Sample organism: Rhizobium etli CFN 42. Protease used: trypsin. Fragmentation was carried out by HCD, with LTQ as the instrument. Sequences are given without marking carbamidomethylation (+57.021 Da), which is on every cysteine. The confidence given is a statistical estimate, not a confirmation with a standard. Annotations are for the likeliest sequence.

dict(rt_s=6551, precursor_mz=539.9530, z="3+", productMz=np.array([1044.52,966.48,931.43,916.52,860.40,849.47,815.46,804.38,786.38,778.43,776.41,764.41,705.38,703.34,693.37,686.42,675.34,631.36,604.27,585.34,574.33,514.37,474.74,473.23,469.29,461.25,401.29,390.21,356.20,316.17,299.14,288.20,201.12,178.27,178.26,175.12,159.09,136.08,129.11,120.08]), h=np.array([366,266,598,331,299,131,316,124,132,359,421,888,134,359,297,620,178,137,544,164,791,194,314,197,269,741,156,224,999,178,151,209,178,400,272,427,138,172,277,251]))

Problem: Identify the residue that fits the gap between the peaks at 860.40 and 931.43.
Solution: Gap 71.03: alanine (A), residue mass 71.04.

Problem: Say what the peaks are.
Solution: 175.12 is y1; 390.21 is y3; 461.25 is y4; 574.33 is y5; 585.34 is b5; 860.40 is b7; 931.43 is b8; 1044.52 is b9

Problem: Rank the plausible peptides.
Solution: SRDILCDALIATNR (secure)

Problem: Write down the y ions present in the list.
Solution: y1, y3, y4 and y5.

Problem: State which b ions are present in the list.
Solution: b5, b7, b8 and b9.

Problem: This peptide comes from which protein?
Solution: Aminotransferase (aspB1, Q2KCQ0), residues 299 to 312.

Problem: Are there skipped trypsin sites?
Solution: 1 found, after R2.